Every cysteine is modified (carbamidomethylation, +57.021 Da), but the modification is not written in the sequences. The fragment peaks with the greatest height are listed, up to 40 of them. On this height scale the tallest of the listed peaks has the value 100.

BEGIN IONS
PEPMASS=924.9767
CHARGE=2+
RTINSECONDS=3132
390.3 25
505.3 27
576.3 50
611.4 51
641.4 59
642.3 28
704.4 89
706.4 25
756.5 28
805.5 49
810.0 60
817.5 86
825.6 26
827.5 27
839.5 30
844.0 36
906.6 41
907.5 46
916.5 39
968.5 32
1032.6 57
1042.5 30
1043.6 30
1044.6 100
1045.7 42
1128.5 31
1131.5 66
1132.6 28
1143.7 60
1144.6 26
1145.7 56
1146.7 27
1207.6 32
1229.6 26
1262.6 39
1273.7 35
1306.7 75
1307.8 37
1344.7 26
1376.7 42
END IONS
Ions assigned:
  390.3 y4
  505.3 y5 +D
  576.3 y6 +A
  704.4 y7 +Q
  817.5 y8 +L
  916.5 y9 +V
  1044.6 y10 +Q
  1143.7 y11 +V
  1306.7 y12 +Y
  706.4 b6
  805.5 b7 +V
  1032.6 b9 +QV
  1145.7 b10 +L
  1273.7 b11 +Q
  1344.7 b12 +A
  1045.7 y10 13C
  1144.6 y11 13C
  1146.7 b10 13C
  1307.8 y12 13C
Peptide call: SQIDVYVQVLQADGGTR 0.99
Mods: none | Calculated mass: 1847.9377 Da | Precursor error: +0.6 ppm | Species: Chlamydomonas reinhardtii | Observed mass: 1847.939 Da

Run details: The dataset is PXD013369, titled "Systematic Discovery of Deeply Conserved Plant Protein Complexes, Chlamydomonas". Biological source: Chlamydomonas reinhardtii. Co-fractionation mass spectrometry (CF-MS) of Chlamydomonas reinhardtii native protein extracts, used to find conserved plant protein complexes. Whole-organism extract of strain UTEX 90 was separated by size exclusion and by ion exchange chromatography. An attempted nuclear extract of the cell-wall-less strain UTEX 2337 was separated by size exclusion. Each fraction was analysed by LC-MS/MS. Native lysis (liquid N2 grinding, freeze-thaw, NP40 buffer, sonication) or CelLytic PN nuclear extraction; SEC (BioSep-SEC-s4000) or mixed-bed ion exchange (PolyWAX-PolyWAX-PolyCAT); trypsin digestion (SP3 or in solution); C18 desalting; 75 min topspeed CID LC-MS/MS on Orbitrap Fusion or Fusion Lumos. Protease for the digest: trypsin. MS/MS fragmentation: CID. MS2 resolution: low (0.5 m/z tolerance).